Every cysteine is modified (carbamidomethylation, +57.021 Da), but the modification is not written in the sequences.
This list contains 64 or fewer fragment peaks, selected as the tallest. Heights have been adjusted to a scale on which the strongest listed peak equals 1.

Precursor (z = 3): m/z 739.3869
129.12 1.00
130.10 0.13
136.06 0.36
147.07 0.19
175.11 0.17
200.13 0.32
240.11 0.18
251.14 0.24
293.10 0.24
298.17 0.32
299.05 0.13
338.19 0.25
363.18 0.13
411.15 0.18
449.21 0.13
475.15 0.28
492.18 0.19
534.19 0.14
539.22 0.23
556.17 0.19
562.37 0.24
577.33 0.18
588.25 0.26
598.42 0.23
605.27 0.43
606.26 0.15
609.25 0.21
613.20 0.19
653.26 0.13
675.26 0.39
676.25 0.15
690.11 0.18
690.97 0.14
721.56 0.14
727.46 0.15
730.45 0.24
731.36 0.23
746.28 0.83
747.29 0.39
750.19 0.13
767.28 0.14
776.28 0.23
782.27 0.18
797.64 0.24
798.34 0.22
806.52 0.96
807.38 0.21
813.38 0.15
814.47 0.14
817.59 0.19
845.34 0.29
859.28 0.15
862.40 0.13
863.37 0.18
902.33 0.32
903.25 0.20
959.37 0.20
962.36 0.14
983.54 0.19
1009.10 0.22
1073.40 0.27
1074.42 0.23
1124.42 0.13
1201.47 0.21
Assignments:
- imm(Y), 136.06
- y1, 175.11
- b2, 200.13
- y2, 338.19
- b3, 363.18
- y3, 475.15
- b4, 492.18
- y4, 588.25
- b5, 605.27
- b5 iso1, 606.26
- y5, 675.26
- y5 iso1, 676.25
- y6, 746.28
- y6 iso1, 747.29
- y14^2+, 806.52
- y7, 845.34
- b8, 902.33
- b8 iso1, 903.25
- y8, 959.37
- y17^2+, 1009.10
- y9 or y18^2+, 1073.40
- y10, 1201.47
Candidate: AKYEIPAEIQNNVASLHYR
Probability: 0.99
Molecular formula: C99H154N28O30; Monoisotopic mass: 2215.1386 Da; Intensity explained: 45%; Source protein: Ctr9, isoform A (Ctr9, Q7K0X3); Residues: 445-463; Protein's organism: Drosophila melanogaster

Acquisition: The study covers Drosophila melanogaster and Homo sapiens. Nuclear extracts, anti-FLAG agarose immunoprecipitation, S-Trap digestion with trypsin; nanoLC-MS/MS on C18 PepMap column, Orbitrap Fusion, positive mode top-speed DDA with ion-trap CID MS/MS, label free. Sample details: strain: S2. The proteins underwent trypsin digestion. The data come from Orbitrap Fusion. Fragment masses are of low resolution, good to about 0.5 m/z.